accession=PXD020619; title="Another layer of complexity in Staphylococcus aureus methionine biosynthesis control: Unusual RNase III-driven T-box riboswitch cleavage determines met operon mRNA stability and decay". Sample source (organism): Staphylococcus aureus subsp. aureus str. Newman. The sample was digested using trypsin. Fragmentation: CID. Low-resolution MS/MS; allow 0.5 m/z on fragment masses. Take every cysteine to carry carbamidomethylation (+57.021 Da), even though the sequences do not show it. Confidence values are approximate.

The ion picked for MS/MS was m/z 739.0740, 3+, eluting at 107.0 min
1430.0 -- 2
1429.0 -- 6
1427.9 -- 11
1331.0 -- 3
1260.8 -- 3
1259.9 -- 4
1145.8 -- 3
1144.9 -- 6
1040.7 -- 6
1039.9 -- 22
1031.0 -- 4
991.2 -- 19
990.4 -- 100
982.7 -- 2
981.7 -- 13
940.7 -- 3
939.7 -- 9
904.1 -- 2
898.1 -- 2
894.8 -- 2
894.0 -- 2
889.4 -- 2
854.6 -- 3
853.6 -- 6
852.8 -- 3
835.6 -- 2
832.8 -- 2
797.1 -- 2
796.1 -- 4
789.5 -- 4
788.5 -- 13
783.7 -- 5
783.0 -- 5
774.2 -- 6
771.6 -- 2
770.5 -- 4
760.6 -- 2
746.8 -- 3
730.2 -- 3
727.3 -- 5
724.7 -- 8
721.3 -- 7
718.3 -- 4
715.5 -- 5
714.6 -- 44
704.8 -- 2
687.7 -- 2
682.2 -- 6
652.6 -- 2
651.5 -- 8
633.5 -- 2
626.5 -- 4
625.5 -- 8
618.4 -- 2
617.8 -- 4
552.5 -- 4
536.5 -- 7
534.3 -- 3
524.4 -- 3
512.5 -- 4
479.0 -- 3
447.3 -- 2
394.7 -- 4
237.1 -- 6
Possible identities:
- HVTTIVHPADYQEVLTLLR[+10.0083]	99%
Formula: C94[13C]6H161N23[15N]4O29; Calculated mass: 2214.2036 Da; Explained intensity: 73%; Backbone bonds with an ion: 13 of 18; Protein match: Bifunctional purine biosynthesis protein PurH (purH, A6QFT1); Neutral mass: 2214.200 Da
Fragment assignments: b9 2+ = 479.0 | y4 = 512.5 | a5 = 524.4 | b5-H2O = 534.3 | b10 2+ = 536.5 | b5 = 552.5 | y5 = 625.5 | y5 13C = 626.5 | b6-H2O = 633.5 | b6 = 651.5 | b6 13C = 652.6 | y12 2+ = 714.6 | y6 = 724.7 | b7-H2O = 770.5 | b7-H2O 13C = 771.6 | y13 2+ = 783.0 | b7 = 788.5 | b7 13C = 789.5 | b14 2+ = 796.1 | y7-H2O = 835.6 | b15 2+ = 852.8 | y7 = 853.6 | y7 13C = 854.6 | y16 2+ = 939.7 | y8 = 981.7 | y8 13C = 982.7 | y17 2+ = 990.4 | y18 2+ = 1039.9 | y9 = 1144.9 | y9 13C = 1145.8 | y10 = 1259.9 | y10 13C = 1260.8 | y12 = 1427.9 | y12 13C = 1429.0